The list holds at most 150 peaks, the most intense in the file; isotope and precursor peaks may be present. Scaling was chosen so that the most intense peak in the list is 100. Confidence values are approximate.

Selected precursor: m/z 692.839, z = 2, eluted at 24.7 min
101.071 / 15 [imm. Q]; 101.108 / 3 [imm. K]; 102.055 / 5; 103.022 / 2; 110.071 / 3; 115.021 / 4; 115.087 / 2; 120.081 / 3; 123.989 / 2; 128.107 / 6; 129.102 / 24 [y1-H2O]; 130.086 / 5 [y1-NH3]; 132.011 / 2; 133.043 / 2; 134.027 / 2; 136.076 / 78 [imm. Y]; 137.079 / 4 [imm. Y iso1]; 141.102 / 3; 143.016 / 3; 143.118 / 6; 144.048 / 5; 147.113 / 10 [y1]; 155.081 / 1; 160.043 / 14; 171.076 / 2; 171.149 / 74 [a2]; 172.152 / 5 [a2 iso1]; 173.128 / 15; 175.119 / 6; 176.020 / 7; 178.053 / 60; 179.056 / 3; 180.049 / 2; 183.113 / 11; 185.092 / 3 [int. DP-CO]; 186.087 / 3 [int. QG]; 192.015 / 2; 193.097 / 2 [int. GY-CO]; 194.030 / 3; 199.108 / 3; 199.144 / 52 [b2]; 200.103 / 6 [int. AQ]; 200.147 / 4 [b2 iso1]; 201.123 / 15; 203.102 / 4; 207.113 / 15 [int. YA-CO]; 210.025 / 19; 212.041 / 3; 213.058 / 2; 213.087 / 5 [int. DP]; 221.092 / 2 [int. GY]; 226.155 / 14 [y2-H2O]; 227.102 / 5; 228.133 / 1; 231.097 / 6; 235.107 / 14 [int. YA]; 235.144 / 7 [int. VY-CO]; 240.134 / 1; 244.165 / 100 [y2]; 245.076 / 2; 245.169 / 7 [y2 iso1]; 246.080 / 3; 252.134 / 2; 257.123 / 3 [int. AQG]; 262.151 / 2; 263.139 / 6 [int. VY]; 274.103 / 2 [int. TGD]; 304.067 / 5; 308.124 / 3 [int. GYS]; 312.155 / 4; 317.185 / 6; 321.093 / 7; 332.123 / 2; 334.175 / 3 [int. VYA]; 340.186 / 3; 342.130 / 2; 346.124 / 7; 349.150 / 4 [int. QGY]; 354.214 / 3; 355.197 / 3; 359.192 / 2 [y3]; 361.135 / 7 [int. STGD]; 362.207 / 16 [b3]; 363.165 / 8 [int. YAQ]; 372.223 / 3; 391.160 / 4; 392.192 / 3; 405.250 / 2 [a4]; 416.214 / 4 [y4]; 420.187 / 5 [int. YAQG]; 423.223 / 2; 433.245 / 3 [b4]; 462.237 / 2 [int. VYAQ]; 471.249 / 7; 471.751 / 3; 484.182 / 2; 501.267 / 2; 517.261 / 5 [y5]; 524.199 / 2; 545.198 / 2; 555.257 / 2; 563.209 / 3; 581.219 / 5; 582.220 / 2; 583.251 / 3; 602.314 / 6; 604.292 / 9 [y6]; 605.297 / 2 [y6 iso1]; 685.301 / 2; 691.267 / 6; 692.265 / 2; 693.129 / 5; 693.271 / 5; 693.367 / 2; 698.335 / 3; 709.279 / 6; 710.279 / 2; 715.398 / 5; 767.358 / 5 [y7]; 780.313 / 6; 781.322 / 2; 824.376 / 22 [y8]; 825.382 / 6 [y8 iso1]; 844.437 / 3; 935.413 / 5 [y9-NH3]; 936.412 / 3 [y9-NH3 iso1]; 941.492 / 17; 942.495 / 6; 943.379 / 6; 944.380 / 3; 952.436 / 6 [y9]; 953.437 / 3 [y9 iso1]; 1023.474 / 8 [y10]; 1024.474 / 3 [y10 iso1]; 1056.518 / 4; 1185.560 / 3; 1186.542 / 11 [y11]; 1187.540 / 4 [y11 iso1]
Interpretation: VVYAQGYSTGDPK
Certainty: 0.99
Chemical formula: C62H93N15O21
Theoretical neutral mass: 1383.6670 Da
Intensity explained: 59%
Bonds covered: 11 of 12
Residues the ladder does not order: none

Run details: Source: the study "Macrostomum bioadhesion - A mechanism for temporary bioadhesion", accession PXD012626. Source organism: Macrostomum lignano. Sample conditions: strain: DV1; material: adhesive footprints. The proteins underwent trypsin digestion. Spectra were recorded on Q Exactive using HCD fragmentation.